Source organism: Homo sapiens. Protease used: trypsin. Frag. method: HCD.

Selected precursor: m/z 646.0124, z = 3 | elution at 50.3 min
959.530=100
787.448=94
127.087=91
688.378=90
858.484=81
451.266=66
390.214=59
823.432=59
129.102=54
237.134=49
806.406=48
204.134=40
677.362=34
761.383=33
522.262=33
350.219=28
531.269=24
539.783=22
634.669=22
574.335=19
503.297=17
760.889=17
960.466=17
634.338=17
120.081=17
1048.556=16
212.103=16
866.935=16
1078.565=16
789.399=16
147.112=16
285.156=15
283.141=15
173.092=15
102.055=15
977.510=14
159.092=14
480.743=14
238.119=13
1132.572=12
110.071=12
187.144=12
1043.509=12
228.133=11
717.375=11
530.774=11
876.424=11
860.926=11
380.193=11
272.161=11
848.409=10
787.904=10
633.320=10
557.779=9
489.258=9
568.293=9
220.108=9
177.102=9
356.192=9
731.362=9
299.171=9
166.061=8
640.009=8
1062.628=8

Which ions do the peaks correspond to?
{"y(1)": 147.112, "y(2)": 204.134, "y(3)": 390.214, "y(4)": 503.297, "y(5)": 574.335, "y(6)": 688.378, "y(7)": 787.448, "y(8)": 858.484, "y(9)": 959.530, "b(2)": 237.134, "b(3)": 350.219, "b(4)": 451.266, "b(6)": 677.362, "b(7)": 806.406, "b(8)": 977.510, "b(8)^2": 489.258, "b(9)^2": 539.783, "b(13)^2": 717.375, "y(1)-H2O": 129.102, "b(8)-NH3^2": 480.743, "b(9)-H2O^2": 530.774, "b(9)-NH3^2": 531.269, "b(10)-NH3": 1132.572, "prec-H2O^3": 640.009, "int. TA": 173.092, "int. TAV": 272.161, "int. AVN": 285.156, "int. NAL": 299.171, "int. AVNA": 356.192, "imm(E)": 102.055, "imm(H)": 110.071, "imm(W)": 159.092}

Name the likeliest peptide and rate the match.
VHLTPEEK[Carbamyl]TAVNALWGK
Estimated probability: 99%

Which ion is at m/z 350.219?
m/z 350.219 is assigned as b(3), that is, the first 3 residues (VHL), charge 1+.

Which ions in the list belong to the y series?
y1, y2, y3, y4, y5, y6, y7, y8 and y9.

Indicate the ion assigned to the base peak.
m/z 959.530 is y(9): the last 9 residues (TAVNALWGK), charge 1+.

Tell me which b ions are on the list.
b2, b3, b4, b6, b7, b8, b9 and b13.